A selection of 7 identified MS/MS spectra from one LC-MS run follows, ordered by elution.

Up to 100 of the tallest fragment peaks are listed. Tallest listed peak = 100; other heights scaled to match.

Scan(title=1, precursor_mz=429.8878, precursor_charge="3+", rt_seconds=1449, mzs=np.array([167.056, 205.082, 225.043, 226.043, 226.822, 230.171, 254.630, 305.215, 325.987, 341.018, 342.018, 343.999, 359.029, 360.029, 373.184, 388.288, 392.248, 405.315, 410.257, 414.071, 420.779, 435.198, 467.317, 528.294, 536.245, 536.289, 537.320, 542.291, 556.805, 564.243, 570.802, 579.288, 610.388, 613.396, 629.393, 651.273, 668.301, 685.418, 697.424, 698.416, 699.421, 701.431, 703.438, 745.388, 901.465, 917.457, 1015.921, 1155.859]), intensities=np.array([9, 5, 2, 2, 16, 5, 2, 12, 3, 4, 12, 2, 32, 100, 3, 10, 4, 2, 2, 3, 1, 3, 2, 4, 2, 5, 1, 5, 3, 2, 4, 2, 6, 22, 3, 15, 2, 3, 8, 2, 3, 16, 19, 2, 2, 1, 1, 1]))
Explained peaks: 205.082 is y2 | 536.289 is y6++ | 373.184 is b3 | 536.245 is b4 | 651.273 is b5 | 542.291 is b6++ | 570.802 is b7++ | 305.215 is cleaved tag
Likeliest peptide: SERYDK(tmtpro)GE (prob. 90%)
PTMs: a TMTpro tag on K6
Calculated monoisotopic mass: 1286.6427 Da
From protein: Small ribosomal subunit protein bS6 (rpsF, Q6MRP3)
Residues: 145-152

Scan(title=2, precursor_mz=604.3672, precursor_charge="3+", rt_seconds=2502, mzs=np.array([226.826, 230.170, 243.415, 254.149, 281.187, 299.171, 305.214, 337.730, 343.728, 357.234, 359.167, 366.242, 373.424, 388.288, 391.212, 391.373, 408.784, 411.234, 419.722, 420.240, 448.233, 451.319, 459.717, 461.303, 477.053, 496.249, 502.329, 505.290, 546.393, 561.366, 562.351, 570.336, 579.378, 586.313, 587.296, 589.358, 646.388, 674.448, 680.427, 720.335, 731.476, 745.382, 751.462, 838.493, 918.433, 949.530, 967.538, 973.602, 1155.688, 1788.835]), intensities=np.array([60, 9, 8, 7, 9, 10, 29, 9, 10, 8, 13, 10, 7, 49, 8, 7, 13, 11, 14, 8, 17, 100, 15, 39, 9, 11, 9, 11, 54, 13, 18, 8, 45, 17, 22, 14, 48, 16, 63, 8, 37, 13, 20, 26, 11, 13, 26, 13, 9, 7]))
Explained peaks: 451.319 is y1 | 579.378 is y2 | 680.427 is y3 | 751.462 is y4 | 838.493 is y5 | 967.538 is y6 | 546.393 is b2 | 674.448 is b3 | 337.730 is b3++ | 731.476 is b4 | 366.242 is b4++ | 973.602 is b6 | 561.366 is y2-H2O | 562.351 is y2-NH3 | 411.234 is y5-NH3++ | 949.530 is y6-H2O | 357.234 is b4-H2O++ | 299.171 is internal QGI | 305.214 is cleaved tag
Likeliest peptide: LK(tmtpro)QGIESATQK(tmtpro) (prob. 99%)
PTMs: a TMTpro tag on K2 and a TMTpro tag on K11
Calculated monoisotopic mass: 1810.0809 Da

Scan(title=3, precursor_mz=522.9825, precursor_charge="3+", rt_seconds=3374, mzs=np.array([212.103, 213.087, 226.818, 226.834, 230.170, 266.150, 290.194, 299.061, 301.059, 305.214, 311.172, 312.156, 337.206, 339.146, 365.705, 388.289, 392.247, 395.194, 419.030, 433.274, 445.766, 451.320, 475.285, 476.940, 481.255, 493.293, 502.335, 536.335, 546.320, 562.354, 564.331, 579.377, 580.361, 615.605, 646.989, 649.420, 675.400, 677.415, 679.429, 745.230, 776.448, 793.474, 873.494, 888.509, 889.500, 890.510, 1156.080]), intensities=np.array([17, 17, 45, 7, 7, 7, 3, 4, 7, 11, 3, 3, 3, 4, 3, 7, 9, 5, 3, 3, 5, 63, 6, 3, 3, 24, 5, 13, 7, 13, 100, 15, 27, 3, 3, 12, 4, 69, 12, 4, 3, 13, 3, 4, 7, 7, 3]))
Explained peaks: 451.320 is y1 | 580.361 is y2 | 679.429 is y3 | 793.474 is y4 | 445.766 is y5++ | 392.247 is b1 | 493.293 is b2 | 564.331 is b3 | 677.415 is b4 | 888.509 is b6 | 562.354 is y2-H2O | 776.448 is y4-NH3 | 873.494 is y5-NH3 | 475.285 is b2-H2O | 546.320 is b3-H2O | 536.335 is a3 | 649.420 is a4 | 212.103 is internal PN | 311.172 is internal PNV | 305.214 is cleaved tag
Likeliest peptide: (tmtpro)-STALPNVQ(deam)K(tmtpro) (prob. 90%)
PTMs: a TMTpro tag on the N-terminus, deamidation on Q8 and a TMTpro tag on K9
Calculated monoisotopic mass: 1565.9274 Da
From protein: Large ribosomal subunit protein bL28 (rpmB, A0A1Z3NAV2)
Residues: 26-34

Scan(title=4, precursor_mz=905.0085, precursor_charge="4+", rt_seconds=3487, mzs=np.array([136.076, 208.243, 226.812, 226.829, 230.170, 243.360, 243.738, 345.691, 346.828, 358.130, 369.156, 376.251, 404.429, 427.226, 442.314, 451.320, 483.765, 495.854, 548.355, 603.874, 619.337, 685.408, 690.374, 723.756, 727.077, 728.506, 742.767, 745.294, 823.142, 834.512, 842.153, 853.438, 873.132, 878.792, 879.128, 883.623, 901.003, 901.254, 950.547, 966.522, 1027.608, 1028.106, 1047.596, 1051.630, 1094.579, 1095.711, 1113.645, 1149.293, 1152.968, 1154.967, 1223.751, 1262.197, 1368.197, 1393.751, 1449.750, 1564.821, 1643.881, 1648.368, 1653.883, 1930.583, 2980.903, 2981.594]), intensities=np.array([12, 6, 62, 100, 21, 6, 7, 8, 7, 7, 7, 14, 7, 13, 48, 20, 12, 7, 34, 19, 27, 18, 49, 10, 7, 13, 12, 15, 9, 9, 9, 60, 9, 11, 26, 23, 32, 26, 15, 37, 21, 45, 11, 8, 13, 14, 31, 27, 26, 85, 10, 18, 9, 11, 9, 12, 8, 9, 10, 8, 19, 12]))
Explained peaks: 451.320 is y1 | 883.623 is y2 | 442.314 is y2++ | 1095.711 is y4 | 548.355 is y4++ | 1223.751 is y5 | 1027.608 is y10++ | 685.408 is y10+++ | 376.251 is b1 | 619.337 is b3 | 690.374 is b4 | 853.438 is b5 | 966.522 is b6 | 1094.579 is b7 | 603.874 is y5-NH3++ | 136.076 is immonium Y | 1028.106 is y10++ isotope
Likeliest peptide: (tmtpro)-ANEAYLQGQLGNPK(tmtpro)GEDQPN(deam)K(tmtpro)K(tmtpro) (prob. 99%)
PTMs: a TMTpro tag on the N-terminus, a TMTpro tag on K14, deamidation on N20, a TMTpro tag on K21 and a TMTpro tag on K22
Calculated monoisotopic mass: 3616.0003 Da

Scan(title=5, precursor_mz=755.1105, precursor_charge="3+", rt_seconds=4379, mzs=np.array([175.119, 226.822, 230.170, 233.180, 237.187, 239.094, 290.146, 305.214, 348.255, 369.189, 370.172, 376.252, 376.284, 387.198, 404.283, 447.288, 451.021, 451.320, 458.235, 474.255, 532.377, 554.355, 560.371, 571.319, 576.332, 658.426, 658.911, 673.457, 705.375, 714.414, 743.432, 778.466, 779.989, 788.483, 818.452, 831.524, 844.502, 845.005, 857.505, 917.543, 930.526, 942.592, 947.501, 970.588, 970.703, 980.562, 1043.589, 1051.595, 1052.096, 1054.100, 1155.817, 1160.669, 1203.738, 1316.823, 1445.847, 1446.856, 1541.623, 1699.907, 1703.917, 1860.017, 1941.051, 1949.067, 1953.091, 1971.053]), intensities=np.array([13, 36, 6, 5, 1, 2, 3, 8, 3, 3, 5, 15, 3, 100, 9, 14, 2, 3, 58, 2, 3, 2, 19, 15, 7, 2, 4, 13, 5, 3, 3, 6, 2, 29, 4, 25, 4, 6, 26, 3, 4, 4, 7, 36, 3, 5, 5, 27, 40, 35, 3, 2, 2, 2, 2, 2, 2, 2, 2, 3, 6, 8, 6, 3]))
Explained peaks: 451.320 is y1 | 778.466 is y4 | 1203.738 is y8 | 1316.823 is y9 | 658.911 is y9++ | 1445.847 is y10 | 779.989 is y11++ | 844.502 is y12++ | 930.526 is y14++ | 404.283 is b1 | 576.332 is b3 | 705.375 is b4 | 818.452 is b5 | 947.501 is b6 | 743.432 is b11++ | 917.543 is y5-NH3 | 376.284 is a1 | 305.214 is cleaved tag | 845.005 is y12++ isotope | 1446.856 is y10 isotope
Likeliest peptide: (tmtpro)-VGDEIEIVGIRPTQ(deam)K(tmtpro) (prob. 85%); or something else (prob. 15%)
PTMs: a TMTpro tag on the N-terminus, deamidation on Q14 and a TMTpro tag on K15
Calculated monoisotopic mass: 2262.3080 Da
From protein: Elongation factor Tu (tuf, Q6MJ00)
Residues: 241-255

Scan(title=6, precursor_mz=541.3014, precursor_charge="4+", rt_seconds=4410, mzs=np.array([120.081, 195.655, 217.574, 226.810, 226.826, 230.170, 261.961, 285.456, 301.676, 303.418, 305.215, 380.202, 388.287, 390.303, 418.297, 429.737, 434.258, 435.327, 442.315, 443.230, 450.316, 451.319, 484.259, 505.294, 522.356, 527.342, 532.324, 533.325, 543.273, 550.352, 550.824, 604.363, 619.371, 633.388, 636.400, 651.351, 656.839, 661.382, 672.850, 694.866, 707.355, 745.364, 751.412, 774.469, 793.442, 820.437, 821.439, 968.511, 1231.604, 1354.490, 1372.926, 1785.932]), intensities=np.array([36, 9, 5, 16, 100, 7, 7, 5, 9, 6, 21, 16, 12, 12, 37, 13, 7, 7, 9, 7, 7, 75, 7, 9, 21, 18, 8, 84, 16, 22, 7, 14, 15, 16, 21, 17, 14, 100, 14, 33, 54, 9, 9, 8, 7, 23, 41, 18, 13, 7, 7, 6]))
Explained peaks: 451.319 is y1 | 522.356 is y2 | 636.400 is y3 | 651.351 is y9++ | 694.866 is y10++ | 751.412 is y11++ | 418.297 is b1 | 533.325 is b2 | 661.382 is b3 | 774.469 is b4 | 619.371 is y3-NH3 | 390.303 is a1 | 633.388 is a3 | 305.215 is cleaved tag
Likeliest peptide: (tmtpro)-IDQLSSDVQTLNAK(tmtpro) plus a sodium ion in place of a proton (+21.982 Da), site not determined (prob. 90%)

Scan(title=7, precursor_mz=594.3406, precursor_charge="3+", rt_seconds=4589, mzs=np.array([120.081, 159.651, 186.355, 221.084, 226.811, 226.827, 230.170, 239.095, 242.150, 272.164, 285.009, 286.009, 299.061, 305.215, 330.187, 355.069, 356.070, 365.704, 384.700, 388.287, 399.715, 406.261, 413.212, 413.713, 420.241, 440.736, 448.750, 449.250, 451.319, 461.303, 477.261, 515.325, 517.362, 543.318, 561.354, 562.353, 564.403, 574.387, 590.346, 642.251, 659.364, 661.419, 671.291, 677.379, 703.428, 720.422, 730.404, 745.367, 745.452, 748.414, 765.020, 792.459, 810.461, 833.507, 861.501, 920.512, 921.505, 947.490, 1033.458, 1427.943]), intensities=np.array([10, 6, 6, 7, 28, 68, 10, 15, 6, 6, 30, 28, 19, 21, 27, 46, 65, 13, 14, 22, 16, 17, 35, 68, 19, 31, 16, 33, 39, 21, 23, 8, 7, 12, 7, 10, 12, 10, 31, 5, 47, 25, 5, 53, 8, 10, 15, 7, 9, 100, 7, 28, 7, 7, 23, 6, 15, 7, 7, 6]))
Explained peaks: 451.319 is y1 | 564.403 is y2 | 661.419 is y3 | 792.459 is y4 | 920.512 is y5 | 420.241 is b1 | 477.261 is b2 | 590.346 is b3 | 677.379 is b4 | 748.414 is b5 | 861.501 is b6 | 659.364 is b4-H2O | 730.404 is b5-H2O | 562.353 is a3 | 720.422 is a5 | 833.507 is a6 | 305.215 is cleaved tag
Likeliest peptide: (tmtpro)-DGISALQMD(-h2o)IK(tmtpro) (prob. 90%)
PTMs: a TMTpro tag on the N-terminus, dehydration on D9 and a TMTpro tag on K11
Calculated monoisotopic mass: 1780.0050 Da

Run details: The proteins underwent trypsin digestion. The experiment used Orbitrap Fusion Lumos as its mass spectrometer.